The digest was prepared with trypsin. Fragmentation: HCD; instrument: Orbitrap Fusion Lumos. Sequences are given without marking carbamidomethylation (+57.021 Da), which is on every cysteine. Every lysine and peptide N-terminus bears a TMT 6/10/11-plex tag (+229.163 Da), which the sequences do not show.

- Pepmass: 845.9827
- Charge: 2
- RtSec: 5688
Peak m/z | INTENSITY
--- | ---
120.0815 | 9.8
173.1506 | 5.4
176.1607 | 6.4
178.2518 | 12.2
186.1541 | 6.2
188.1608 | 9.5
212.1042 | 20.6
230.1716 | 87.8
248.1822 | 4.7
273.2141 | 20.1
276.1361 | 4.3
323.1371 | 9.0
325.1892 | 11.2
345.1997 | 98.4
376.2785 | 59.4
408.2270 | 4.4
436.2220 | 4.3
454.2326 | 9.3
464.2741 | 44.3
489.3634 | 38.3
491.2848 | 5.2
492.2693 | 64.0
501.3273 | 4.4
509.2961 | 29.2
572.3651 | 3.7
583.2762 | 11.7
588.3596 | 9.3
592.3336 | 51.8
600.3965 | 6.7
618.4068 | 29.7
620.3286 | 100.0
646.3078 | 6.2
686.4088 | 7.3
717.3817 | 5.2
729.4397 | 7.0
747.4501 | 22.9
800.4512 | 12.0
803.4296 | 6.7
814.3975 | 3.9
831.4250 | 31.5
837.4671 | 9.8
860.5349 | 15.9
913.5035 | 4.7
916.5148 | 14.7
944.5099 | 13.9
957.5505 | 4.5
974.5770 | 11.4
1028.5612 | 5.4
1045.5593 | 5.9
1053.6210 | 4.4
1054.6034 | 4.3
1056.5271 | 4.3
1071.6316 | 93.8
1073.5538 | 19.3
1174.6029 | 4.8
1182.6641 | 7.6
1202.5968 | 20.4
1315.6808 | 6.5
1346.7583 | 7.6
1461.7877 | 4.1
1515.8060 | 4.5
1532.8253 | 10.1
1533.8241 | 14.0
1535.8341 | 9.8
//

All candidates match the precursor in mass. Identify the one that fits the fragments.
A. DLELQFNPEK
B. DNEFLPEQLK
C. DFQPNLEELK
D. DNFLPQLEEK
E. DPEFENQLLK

Option C.

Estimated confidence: very high
Peak identities:
Imm-F 120.0815
PN internal 212.1042
intact tag 230.1716
FQ internal 276.1361
PNL internal 325.1892
b1 345.1997
y1 376.2785
PNLE internal 454.2326
a2 464.2741
y2 489.3634
b2 492.2693
PNLEE internal 583.2762
a3 592.3336
y3-H2O 600.3965
y3 618.4068
b3 620.3286
b4 717.3817
y4-H2O 729.4397
y4 747.4501
a5 803.4296
b5-NH3 814.3975
b5 831.4250
precursor-NH3(2+) 837.4671
y5 860.5349
a6 916.5148
b6 944.5099
y6-NH3 957.5505
y6 974.5770
a7 1045.5593
y7-H2O 1053.6210
y7-NH3 1054.6034
b7-NH3 1056.5271
y7 1071.6316
b7 1073.5538
a8 1174.6029
y8-NH3 1182.6641
b8 1202.5968
b9 1315.6808
y9 1346.7583